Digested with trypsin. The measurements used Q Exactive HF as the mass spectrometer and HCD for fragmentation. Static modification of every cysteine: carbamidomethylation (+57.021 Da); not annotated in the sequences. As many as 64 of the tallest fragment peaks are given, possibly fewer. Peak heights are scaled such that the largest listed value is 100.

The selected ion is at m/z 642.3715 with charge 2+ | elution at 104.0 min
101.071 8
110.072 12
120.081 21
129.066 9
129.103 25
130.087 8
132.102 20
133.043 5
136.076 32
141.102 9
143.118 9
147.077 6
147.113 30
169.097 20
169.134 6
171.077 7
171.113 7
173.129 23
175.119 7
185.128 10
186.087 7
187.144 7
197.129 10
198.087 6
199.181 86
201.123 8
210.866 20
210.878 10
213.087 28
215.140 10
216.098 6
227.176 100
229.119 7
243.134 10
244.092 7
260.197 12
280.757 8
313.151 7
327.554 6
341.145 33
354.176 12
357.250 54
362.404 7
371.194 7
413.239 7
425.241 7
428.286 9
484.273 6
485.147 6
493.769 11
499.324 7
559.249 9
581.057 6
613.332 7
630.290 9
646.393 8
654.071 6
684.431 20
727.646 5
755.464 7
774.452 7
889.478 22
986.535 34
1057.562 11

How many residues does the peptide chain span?
The peptide has 12 residues.

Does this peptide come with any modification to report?
No modifications to list.

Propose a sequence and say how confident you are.
  LLAPDQFAAPLK	0.99

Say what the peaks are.
y1+ (147.113); y2+ (260.197); y3+ (357.250); y4+ (428.286); y5+ (499.324); y6+ (646.393); y7+ (774.452); y8+ (889.478); y9+ (986.535); y9++ (493.769); y10+ (1057.562); b2+ (227.176); y1-H2O+ (129.103); y1-NH3+ (130.087); a2+ (199.181); int. AP-CO (141.102); int. AP (169.097); int. LA (185.128); int. PD (213.087); int. DQ-CO (216.098); int. DQ (244.092); int. PDQ (341.145); int. PDQFA (559.249); int. PDQFAA (630.290); imm(Q) (101.071); imm(F) (120.081)

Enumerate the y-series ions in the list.
y1, y2, y3, y4, y5, y6, y7, y8, y9 and y10.

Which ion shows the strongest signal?
m/z 227.176 is b2+: the first 2 residues (LL), charge 1+.